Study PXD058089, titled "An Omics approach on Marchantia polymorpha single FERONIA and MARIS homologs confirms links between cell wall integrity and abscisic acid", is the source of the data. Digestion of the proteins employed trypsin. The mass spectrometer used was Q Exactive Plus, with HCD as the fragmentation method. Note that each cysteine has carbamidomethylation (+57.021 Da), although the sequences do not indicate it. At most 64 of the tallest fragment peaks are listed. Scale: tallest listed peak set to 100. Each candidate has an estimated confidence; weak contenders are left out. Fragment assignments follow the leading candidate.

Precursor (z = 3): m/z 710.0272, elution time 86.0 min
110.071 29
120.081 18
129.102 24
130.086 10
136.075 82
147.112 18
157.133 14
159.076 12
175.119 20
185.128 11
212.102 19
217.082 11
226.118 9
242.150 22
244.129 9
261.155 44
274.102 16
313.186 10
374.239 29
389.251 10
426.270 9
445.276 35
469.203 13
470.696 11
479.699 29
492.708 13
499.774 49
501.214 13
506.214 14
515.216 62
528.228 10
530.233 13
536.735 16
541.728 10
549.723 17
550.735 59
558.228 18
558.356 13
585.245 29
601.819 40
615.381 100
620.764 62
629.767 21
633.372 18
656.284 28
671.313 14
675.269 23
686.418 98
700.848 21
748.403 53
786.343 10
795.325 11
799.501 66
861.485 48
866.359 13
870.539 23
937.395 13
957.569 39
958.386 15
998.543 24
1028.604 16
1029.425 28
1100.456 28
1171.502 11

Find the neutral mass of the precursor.
(m/z − 1.00728) × 3 = 2127.060 Da.

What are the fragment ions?
615.381	y6
686.418	y7
136.075	immonium Y
799.501	y8
515.216	b10++
620.764	b13-H2O++
550.735	b11++
261.155	y2
957.569	y10
445.276	y4
479.699	b9++
374.239	y3
110.071	immonium H
1100.456	b11
656.284	b14-H2O++
1029.425	b10
129.102	y1-H2O
870.539	y9
675.269	b6
242.150	int(LAG)
629.767	b13++
147.112	y1
274.102	int(GDT)
1028.604	y11
958.386	b9
157.133	int(AL-CO)
506.214	b10-H2O++
558.356	y5
159.076	int(AS)
185.128	int(AL)
1171.502	b12
217.082	int(DT)
470.696	b9-H2O++
313.186	int(ALAG)
130.086	y1-NH3
541.728	b11-H2O++
244.129	y2-NH3

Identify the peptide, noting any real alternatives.
YGDTHTPADAAASALAGLALNK 0.99

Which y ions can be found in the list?
y1, y2, y3, y4, y5, y6, y7, y8, y9, y10 and y11.